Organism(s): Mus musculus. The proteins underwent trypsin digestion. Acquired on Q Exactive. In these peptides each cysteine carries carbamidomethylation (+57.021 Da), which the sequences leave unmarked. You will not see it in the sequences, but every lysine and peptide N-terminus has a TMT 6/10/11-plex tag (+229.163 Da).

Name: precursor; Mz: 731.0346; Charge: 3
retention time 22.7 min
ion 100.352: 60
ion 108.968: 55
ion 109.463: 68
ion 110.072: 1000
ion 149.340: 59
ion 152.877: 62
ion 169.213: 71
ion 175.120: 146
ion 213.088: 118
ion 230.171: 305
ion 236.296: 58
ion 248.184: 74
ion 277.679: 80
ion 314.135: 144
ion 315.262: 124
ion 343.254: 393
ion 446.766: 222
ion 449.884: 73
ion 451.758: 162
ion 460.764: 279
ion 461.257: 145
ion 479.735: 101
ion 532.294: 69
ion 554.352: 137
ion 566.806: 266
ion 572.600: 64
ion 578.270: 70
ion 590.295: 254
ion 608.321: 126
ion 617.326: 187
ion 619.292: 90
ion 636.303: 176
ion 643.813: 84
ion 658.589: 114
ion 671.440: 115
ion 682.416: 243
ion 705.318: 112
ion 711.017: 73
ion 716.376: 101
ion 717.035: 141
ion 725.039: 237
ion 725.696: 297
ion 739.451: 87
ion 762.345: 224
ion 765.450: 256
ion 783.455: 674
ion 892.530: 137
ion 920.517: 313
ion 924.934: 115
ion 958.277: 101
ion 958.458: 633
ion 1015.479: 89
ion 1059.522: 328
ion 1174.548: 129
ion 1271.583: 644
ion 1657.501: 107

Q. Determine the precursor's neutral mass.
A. Neutral mass = 3 × (m/z − 1.00728) = 2190.082 Da.

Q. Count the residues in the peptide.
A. Residue count: 18.

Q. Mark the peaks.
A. 175.120 y1, 590.295 y5, 705.318 y6, 762.345 y7, 958.458 y9, 479.735 y9^2, 1059.522 y10, 1174.548 y11, 1271.583 y12, 636.303 y12^2, 924.934 y17^2, 343.254 b1, 554.352 b3, 682.416 b4, 783.455 b5, 920.517 b6, 460.764 b6^2, 566.806 b8^2, 617.326 b9^2, 765.450 b5-H2O, 451.758 b6-H2O^2, 608.321 b9-H2O^2, 315.262 a1, 725.039 prec-H2O^3, 213.088 int PD, 314.135 int PDT, 578.270 int PNQTH, 110.072 immonium H, 230.171 cleaved tag

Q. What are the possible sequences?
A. LPNQTHPDTPVGDESQAR
Confidence in the match: firm, 99%

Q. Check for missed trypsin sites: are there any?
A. Zero.

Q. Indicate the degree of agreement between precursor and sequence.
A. The m/z should be 731.0362 in theory, so the error is -2.2 ppm.

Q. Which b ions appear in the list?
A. b1, b3, b4, b5, b6, b8 and b9.